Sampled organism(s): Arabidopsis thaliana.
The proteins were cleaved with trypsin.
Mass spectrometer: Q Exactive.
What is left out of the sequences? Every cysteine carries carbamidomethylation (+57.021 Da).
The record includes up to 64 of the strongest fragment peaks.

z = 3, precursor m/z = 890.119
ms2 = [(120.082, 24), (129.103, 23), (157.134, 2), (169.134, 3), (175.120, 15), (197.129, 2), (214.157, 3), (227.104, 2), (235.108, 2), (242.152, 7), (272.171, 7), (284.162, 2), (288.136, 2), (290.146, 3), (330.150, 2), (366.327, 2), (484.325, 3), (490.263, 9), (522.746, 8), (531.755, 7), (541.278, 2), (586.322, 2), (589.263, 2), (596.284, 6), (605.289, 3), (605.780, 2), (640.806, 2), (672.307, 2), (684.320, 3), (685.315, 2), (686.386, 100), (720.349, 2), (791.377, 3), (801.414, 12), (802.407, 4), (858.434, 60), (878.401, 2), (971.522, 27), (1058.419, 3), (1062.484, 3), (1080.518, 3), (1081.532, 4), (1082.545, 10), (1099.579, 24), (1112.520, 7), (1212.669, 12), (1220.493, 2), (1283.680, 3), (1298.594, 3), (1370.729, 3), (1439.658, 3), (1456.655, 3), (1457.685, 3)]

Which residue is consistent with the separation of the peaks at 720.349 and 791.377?
The gap is 71.028, which matches alanine (A), residue mass 71.037.

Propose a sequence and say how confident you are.
DFKPMTASTTFASAIQIGDPVSIDR [99%]

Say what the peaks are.
175.120 [y1], 290.146 [y2], 490.263 [y4], 686.386 [y6], 801.414 [y7], 858.434 [y8], 971.522 [y9], 1099.579 [y10], 1212.669 [y11], 1283.680 [y12], 1370.729 [y13], 720.349 [b6], 791.377 [b7], 878.401 [b8], 1080.518 [b10], 1298.594 [b12], 1456.655 [b14], 1082.545 [y10-NH3], 541.278 [y10-H2O^2], 1062.484 [b10-H2O], 531.755 [b10-H2O^2], 605.289 [b11-H2O^2], 605.780 [b11-NH3^2], 640.806 [b12-H2O^2], 684.320 [b13-H2O^2], 1439.658 [b14-NH3], 1081.532 [b21-NH3^2], 235.108 [a2], 169.134 [int PV-CO], 197.129 [int PV], 214.157 [int IQ-CO], 242.152 [int IQ], 284.162 [int PVS], 330.150 [int PMT], 589.263 [int PMTAST], 120.082 [imm F]

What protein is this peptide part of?
Threonine synthase 1, chloroplastic (TS1, Q9S7B5), residues 383 to 407 (other genes whose proteins hold it: 1).